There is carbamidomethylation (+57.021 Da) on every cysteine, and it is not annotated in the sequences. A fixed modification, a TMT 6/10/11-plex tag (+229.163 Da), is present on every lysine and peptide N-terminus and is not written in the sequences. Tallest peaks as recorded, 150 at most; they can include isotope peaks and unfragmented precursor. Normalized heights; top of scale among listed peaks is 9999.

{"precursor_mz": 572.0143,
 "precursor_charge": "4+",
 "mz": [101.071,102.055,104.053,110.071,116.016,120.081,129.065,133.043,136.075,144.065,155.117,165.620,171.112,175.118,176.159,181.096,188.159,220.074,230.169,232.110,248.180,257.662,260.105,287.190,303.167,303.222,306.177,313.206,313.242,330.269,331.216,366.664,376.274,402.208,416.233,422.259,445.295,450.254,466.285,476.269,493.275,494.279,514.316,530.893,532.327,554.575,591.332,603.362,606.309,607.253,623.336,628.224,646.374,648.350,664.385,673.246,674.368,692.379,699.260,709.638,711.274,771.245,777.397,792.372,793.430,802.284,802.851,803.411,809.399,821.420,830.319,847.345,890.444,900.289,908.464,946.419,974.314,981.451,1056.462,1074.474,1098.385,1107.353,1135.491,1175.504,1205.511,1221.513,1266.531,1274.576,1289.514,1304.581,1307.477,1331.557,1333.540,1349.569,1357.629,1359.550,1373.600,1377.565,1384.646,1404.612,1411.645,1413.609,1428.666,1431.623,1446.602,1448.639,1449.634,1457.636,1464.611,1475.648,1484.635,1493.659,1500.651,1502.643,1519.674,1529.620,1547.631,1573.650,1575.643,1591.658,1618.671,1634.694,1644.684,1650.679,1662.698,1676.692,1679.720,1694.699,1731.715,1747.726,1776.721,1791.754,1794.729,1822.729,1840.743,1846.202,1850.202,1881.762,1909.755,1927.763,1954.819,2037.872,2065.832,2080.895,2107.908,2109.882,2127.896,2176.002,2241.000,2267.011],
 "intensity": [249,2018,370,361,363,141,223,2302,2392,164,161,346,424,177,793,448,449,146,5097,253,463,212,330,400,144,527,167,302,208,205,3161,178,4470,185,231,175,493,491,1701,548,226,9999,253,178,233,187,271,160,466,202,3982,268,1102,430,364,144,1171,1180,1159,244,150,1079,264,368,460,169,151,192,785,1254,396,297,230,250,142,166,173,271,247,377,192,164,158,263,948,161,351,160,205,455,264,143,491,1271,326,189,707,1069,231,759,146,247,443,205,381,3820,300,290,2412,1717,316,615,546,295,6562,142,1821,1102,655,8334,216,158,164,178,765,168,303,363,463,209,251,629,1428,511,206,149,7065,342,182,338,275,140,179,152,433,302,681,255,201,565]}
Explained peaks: y1 = 376.274, y3 = 623.336, y5 = 847.345, y6 = 946.419, y7 = 1074.474, y8 = 1205.511, y9 = 1304.581, y10 = 1464.611, y12 = 1694.699, y13 = 1791.754, y14 = 1954.819, b1 = 331.216, b2 = 494.279, b3 = 591.332, b4 = 692.379, b5 = 821.420, b6 = 981.451, b11 = 1591.658, b12 = 1662.698, b13 = 1822.729, b14 = 1909.755, y2-H2O = 445.295, y3-NH3 = 606.309, y3-H2O++ = 303.167, y5-NH3 = 830.319, y7-H2O = 1056.462, y10-H2O = 1446.602, y11-H2O = 1575.643, y12-H2O = 1676.692, b2-H2O = 476.269, b4-H2O = 674.368, b5-H2O = 803.411, b11-H2O = 1573.650, b12-H2O = 1644.684, a1 = 303.222, a2 = 466.285, a4 = 664.385, a13 = 1794.729, a14 = 1881.762, internal CV-CO = 232.110, internal CV = 260.105, imm Q = 101.071, imm E = 102.055, imm M = 104.053, imm C(cam) = 133.043, imm Y = 136.075, cleaved tag = 230.169
Putative IDs:
1. TYPTECVMQVDACSK and a potassium ion in place of a proton (+37.956 Da), position not fixed by the fragments (0.90)
Source protein: Kazal-like domain-containing protein (NEMVEDRAFT_v1g9249, A7TB37) | Position in protein: 25-39 | Precursor neutral mass: 2284.028 Da

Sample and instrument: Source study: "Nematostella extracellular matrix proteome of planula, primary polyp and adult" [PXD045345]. The sample originates from Nematostella vectensis. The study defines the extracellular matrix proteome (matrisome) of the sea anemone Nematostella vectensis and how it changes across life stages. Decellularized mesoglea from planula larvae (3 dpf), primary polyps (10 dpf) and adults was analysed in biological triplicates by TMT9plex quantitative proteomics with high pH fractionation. Recorded for this sample: material: decellularized mesoglea (extracellular matrix). The peptides result from digestion with trypsin. Instrument of acquisition: Q Exactive.